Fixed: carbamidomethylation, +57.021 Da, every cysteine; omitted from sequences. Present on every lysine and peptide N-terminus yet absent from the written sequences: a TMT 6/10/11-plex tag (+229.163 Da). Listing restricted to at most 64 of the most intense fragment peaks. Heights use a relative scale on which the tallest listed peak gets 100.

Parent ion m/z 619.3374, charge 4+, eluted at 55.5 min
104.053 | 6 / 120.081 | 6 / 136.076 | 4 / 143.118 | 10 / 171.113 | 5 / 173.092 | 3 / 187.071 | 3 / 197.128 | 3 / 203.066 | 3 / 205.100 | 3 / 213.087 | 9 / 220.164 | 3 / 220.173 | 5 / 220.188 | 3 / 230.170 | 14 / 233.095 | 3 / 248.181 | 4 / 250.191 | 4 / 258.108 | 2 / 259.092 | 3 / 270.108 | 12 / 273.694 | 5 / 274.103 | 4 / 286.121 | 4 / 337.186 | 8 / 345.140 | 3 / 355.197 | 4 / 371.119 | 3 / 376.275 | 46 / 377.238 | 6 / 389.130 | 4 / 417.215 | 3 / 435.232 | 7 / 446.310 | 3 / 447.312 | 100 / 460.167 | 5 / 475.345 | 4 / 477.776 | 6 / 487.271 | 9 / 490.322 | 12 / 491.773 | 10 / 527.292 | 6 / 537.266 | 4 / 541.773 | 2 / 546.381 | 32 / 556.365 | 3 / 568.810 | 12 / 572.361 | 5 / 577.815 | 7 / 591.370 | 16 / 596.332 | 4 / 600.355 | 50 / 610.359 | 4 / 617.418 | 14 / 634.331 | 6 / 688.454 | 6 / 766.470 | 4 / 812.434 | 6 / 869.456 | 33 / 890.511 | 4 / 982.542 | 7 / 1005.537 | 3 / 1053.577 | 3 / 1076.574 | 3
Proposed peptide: EAGLPDGIATMLADSDAAVAK
Probability: 0.99
Precursor mass error: +2.6 ppm | Share of listed intensity explained: 70% | Bonds covered: 14 of 20 | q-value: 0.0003 | Precursor neutral mass: 2473.320 Da | Order taken from the database: E1-G3, P5-D6, T10-L12, S15-D16
Explained peaks: 104.05 imm. M, 143.12 GL-CO internal, 171.11 GL internal, 173.09 AT internal, 187.07 AD internal, 203.07 DS internal, 205.10 TM-CO internal, 213.09 PD internal, 230.17 cleaved tag, 233.10 TM internal, 258.11 DAA internal, 270.11 PDG internal, 273.69 y3(2+), 274.10 ADS internal, 345.14 SDAA internal, 376.28 y1, 389.13 ADSD internal, 417.22 IATM internal, 447.31 y2, 487.27 b3, 546.38 y3, 572.36 a4, 600.36 b4, 617.42 y4, 688.45 y5, 812.43 b6, 869.46 b7, 890.51 y7, 982.54 b8, 1005.54 y8, 1053.58 b9, 1076.57 y9

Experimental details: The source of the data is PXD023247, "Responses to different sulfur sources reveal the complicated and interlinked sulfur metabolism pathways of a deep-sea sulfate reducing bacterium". This sample is of Oceanidesulfovibrio marinus origin. Protein cleavage by trypsin. Fragmentation by HCD; spectra measured on Q Exactive Plus.